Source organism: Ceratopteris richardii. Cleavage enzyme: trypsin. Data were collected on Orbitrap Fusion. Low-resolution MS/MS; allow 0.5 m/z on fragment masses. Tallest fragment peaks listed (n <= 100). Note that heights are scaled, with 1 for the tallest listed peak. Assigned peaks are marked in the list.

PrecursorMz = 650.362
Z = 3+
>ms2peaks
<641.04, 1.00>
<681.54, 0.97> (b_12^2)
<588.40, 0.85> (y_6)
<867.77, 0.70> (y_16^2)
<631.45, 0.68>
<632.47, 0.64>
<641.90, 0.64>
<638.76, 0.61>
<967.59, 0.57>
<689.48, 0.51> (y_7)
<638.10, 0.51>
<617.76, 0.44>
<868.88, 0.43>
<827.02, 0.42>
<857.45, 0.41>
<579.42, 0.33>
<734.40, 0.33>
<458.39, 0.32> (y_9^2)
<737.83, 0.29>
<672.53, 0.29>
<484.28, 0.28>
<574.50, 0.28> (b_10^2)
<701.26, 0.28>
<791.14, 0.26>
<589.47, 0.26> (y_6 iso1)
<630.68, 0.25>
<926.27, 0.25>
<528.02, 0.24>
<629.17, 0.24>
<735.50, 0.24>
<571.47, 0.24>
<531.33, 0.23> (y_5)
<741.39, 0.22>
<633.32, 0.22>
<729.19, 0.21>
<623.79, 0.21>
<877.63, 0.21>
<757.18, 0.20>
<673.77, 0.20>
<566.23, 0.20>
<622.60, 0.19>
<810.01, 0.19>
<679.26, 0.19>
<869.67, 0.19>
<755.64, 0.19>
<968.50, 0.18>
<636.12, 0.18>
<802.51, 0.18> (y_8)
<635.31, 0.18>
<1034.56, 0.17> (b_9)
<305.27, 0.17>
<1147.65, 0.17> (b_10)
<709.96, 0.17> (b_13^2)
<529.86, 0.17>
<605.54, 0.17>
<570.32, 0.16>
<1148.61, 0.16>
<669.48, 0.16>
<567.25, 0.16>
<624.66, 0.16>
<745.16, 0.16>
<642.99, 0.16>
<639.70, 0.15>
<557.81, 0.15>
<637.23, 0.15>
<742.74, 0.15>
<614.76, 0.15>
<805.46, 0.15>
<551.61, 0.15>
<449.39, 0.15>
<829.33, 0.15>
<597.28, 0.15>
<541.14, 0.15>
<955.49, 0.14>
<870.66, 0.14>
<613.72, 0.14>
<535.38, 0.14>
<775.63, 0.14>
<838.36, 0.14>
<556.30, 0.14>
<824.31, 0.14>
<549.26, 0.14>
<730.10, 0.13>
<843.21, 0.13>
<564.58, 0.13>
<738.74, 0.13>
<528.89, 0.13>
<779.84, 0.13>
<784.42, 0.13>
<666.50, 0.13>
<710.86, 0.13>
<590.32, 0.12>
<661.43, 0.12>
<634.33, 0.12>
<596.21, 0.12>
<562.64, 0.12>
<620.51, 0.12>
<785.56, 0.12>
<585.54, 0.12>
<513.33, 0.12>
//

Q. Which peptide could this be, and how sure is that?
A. KSQYLDDIAILTGGTVVR
Conf.: very strong